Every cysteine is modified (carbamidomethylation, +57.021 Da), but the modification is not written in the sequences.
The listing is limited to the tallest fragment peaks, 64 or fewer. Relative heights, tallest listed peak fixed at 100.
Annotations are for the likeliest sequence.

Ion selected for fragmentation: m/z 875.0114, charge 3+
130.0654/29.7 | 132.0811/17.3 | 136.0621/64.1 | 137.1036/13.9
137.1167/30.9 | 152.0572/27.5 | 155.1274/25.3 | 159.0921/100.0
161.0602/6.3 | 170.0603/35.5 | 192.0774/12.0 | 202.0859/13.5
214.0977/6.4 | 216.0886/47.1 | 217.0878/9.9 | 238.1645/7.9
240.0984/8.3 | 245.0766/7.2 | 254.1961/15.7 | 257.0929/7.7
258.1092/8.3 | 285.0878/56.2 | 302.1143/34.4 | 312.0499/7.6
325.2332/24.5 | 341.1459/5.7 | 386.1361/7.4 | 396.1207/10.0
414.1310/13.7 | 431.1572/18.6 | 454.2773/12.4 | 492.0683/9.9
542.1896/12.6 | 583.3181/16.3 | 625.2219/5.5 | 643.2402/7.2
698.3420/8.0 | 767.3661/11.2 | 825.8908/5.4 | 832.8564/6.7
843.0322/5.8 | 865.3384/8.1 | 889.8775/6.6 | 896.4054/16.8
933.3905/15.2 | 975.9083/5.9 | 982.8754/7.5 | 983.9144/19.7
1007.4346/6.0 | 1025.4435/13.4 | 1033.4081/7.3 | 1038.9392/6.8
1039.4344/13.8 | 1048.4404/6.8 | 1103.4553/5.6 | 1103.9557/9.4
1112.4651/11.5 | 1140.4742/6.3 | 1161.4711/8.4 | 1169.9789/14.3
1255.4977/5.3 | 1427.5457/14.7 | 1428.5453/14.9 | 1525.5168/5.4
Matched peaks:
155.1274: y(1)
254.1961: y(2)
325.2332: y(3)
454.2773: y(4)
583.3181: y(5)
698.3420: y(6)
865.3384: y(7)
1525.5168: y(13)
1161.4711: y(20)^2
302.1143: b(2)
431.1572: b(3)
137.1167: y(1)-18
767.3661: y(7)-98
896.4054: y(8)-98
1025.4435: y(9)-98
1140.4742: y(10)-98
1255.4977: y(11)-98
1427.5457: y(13)-98
832.8564: y(15)-98^2
889.8775: y(16)-98^2
933.3905: y(17)-98^2
983.9144: y(18)-98^2
1112.4651: y(20)-98^2
1169.9789: y(21)-98^2
542.1896: b(4)-17
643.2402: b(5)-17
202.0859: internal-SN
238.1645: internal-TK[+8.0142]
240.0984: internal-EQ-18
245.0766: internal-DE
258.1092: internal-EQ
159.0921: immonium W
1428.5453: y(13)-98 iso1
Shortlist:
#1 WDEQTSNTK[+8.0142]GDDDEES[+79.9663]DEEAVK[+8.0142] (confidence 0.99)
Chemical formula: C89[13C]12H152N23[15N]4O52P | Calculated mass: 2622.0101 Da | Precursor mass error: +0.9 ppm | Explained intensity: 53% | Backbone bonds with an ion: 10 of 21 | Organism: Homo sapiens | Measured neutral mass: 2622.012 Da

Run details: Source species: Homo sapiens. The peptides were measured on Orbitrap Fusion.